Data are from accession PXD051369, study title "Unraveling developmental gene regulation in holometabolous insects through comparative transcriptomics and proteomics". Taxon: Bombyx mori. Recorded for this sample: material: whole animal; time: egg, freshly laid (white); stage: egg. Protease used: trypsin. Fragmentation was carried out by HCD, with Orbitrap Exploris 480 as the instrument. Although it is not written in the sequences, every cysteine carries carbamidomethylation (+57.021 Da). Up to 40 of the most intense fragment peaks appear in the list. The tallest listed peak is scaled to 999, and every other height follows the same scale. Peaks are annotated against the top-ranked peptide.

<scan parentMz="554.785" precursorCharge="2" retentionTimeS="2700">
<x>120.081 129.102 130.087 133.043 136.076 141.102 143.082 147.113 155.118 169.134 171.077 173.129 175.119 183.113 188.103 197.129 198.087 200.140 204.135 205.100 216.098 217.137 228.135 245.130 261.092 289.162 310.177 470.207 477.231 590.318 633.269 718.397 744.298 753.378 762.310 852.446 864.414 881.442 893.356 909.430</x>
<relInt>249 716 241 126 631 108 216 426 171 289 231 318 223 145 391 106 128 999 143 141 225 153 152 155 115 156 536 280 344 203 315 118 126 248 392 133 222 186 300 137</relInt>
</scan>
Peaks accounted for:
129.102 → y1-H2O
130.087 → y1-NH3
136.076 → immonium Y
147.113 → y1
200.140 → a2
228.135 → b2
477.231 → y4
590.318 → y5
753.378 → y6
864.414 → y7-NH3
881.442 → y7
Matches:
1. NIQYISNEK - 0.99
Chemical formula: C48H77N13O17
Share of listed intensity explained: 42%
Cleavages seen: 5 of 8
Neutral mass: 1107.555 Da
Another precursor seems to contribute: NTMEYCYK, 2+, precursor 554.73. Ions: b2 216.098, y2 310.177, y3 470.207, y4 633.269, y5 762.310, y6 893.356